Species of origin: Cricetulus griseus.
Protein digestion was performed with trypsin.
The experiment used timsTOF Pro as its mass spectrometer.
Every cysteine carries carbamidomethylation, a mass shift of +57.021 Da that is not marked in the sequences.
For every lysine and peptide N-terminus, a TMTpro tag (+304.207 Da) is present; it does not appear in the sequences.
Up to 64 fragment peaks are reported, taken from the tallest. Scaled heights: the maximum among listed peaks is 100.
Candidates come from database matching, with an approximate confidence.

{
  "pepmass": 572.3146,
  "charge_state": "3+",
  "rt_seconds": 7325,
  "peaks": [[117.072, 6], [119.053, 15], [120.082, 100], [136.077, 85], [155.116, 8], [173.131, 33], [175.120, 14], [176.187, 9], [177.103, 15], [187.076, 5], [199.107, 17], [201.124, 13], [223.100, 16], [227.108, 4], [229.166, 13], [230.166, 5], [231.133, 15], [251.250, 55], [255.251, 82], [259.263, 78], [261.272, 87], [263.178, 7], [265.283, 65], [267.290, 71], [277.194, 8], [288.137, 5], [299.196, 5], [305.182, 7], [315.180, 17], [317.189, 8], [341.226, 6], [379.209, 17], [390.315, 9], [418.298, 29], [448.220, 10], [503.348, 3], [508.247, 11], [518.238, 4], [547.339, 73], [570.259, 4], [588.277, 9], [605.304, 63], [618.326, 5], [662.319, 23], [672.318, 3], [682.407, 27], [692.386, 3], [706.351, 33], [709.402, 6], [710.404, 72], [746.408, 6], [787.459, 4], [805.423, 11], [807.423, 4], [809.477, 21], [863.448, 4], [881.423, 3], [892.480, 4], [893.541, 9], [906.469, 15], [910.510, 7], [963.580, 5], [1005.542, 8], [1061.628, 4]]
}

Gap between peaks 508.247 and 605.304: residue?
Taking the difference yields 97.057, in agreement with proline (P), residue mass 97.053.

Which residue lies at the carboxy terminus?
Arginine, symbol R.

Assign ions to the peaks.
Imm-F = 120.082; Imm-Y = 136.077; y1 = 175.120; TP internal = 199.107; VT internal = 201.124; y3 = 379.209; b1 = 418.298; y4 = 508.247; b2 = 547.339; y5-NH3 = 588.277; y5 = 605.304; a3 = 682.407; b3-H2O = 692.386; y6 = 706.351; b3 = 710.404; y7 = 805.423; b4 = 809.477; y8 = 906.469; b5 = 910.510; y9 = 1005.542

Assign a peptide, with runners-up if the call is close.
1) IEYVTVTPEGFR (0.99)

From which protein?
Transcription elongation factor SPT6 (Supt6h, G3IGH6), residues 1483 to 1494; number of other genes with the same peptide: 1.

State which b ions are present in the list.
b1, b2, b3, b4 and b5.

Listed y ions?
y1, y3, y4, y5, y6, y7, y8 and y9.